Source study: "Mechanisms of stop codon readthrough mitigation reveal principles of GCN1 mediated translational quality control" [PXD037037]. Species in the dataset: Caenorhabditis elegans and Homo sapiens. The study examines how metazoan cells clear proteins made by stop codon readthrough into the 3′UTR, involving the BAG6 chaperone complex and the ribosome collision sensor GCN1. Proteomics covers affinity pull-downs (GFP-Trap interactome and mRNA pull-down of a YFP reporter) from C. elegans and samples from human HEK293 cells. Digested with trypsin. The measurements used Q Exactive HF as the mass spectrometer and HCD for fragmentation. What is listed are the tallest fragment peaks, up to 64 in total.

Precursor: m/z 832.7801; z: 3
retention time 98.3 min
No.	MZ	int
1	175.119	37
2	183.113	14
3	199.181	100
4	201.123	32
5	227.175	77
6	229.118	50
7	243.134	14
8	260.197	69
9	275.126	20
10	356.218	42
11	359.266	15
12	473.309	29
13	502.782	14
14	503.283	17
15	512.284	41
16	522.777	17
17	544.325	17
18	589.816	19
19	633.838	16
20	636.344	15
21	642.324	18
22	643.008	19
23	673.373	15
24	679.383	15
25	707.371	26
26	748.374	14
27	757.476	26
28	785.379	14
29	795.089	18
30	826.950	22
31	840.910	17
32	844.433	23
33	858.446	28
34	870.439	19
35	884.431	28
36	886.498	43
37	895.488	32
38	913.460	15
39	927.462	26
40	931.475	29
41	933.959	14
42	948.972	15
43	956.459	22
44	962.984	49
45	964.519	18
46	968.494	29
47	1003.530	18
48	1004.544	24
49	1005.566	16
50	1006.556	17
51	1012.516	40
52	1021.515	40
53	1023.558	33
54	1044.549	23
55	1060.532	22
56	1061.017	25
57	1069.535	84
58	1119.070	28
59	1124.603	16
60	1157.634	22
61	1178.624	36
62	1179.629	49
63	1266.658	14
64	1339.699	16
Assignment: ILEVDHHSLINTTHENAVNVLK, 99%
Modified residues: none
Elemental formula: C109H178N32O35
Theoretical neutral mass: 2495.3132 Da
Share of listed intensity explained: 64%
Bond coverage: 17 of 21
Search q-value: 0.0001
Species: Caenorhabditis elegans
Measured neutral mass: 2495.318 Da
Residues the ladder does not order: V4-H6, S8-L9, L21-K22
Peak assignments: 183.11 (internal SL-H2O), 199.18 (a(2)), 201.12 (internal SL), 227.18 (b(2)), 229.12 (internal EV), 243.13 (internal LE), 260.20 (y(2)), 275.13 (internal HH), 356.22 (b(3)), 359.27 (y(3)), 473.31 (y(4)), 503.28 (y(9)-H2O^2+), 512.28 (y(9)^2+), 522.78 (b(9)^2+), 636.34 (b(11)^2+), 707.37 (b(6)), 795.09 (y(21)^3+), 826.95 (y(15)^2+), 844.43 (b(7)), 870.44 (b(15)^2+), 886.50 (y(8)), 895.49 (y(16)^2+), 913.46 (b(8)-H2O), 927.46 (b(16)^2+), 962.98 (b(17)^2+), 1012.52 (b(18)^2+), 1023.56 (y(9)), 1044.55 (b(9)), 1060.53 (b(19)-H2O^2+), 1061.02 (b(19)-NH3^2+), 1069.54 (b(19)^2+), 1119.07 (b(20)^2+), 1124.60 (y(10)), 1157.63 (b(10)), 1339.70 (y(12))